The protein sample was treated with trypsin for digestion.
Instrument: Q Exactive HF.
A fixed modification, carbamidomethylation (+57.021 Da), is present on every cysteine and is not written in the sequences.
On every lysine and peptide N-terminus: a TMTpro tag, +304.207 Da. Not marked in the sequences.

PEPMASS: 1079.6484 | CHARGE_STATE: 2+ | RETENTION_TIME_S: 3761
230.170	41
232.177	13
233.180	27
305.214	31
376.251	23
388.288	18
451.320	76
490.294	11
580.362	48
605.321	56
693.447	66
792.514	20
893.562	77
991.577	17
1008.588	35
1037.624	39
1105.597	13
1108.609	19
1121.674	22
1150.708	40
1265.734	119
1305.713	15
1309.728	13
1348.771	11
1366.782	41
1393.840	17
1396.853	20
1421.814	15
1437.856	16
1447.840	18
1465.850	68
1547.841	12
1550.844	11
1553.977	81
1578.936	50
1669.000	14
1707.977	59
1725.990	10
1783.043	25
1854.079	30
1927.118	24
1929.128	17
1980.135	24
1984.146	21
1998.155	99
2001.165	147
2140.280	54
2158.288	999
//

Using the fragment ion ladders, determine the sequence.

Precursor at m/z 1079.6484 and 2+, hence neutral mass 2157.282 Da.

From a start of water plus a proton (19.018), the y ions read from the C-terminal end:
y1 451.320: +432.302 = K(+304.21)
y2 580.362: +129.042 = E
y3 693.447: +113.085 = L/I
y4 792.514: +99.067 = V
y5 893.562: +101.048 = T
y6 1008.588: +115.026 = D
y7 1121.674: +113.086 = L/I
y8 1553.977: +432.303 = K(+304.21)
y9 1669.000: +115.023 = D
y10 1783.043: +114.043 = N
Intact peptide (MH+) less the final y ion: 375.25 = A with the terminal +304.21

b series read N-terminus first; origin at a proton (1.007):
b1 376.251: +375.244 = A with the terminal +304.21
b2 490.294: +114.043 = N
b3 605.321: +115.027 = D
b4 1037.624: +432.303 = K(+304.21)
b5 1150.708: +113.084 = L/I
b6 1265.734: +115.026 = D
b7 1366.782: +101.048 = T
b8 1465.850: +99.068 = V
b9 1578.936: +113.086 = L/I
b10 1707.977: +129.041 = E
MH+ minus water minus the last b ion: 432.30 = K(+304.21)

The spectrum is assigned to ANDKLDTVLEK, calculated mass 2157.283 Da. The steps do not tell L from I, so the letters chosen there are not shown by the ladders.

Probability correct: 99%
Ions assigned: 305.21: intact tag; 376.25: b1; 451.32: y1; 490.29: b2; 580.36: y2; 605.32: b3; 693.45: y3; 792.51: y4; 893.56: y5; 1008.59: y6; 1037.62: b4; 1121.67: y7; 1150.71: b5; 1265.73: b6; 1348.77: b7-H2O; 1366.78: b7; 1437.86: a8; 1447.84: b8-H2O; 1465.85: b8; 1553.98: y8; 1578.94: b9; 1669.00: y9; 1707.98: b10; 1783.04: y10; 2158.29: p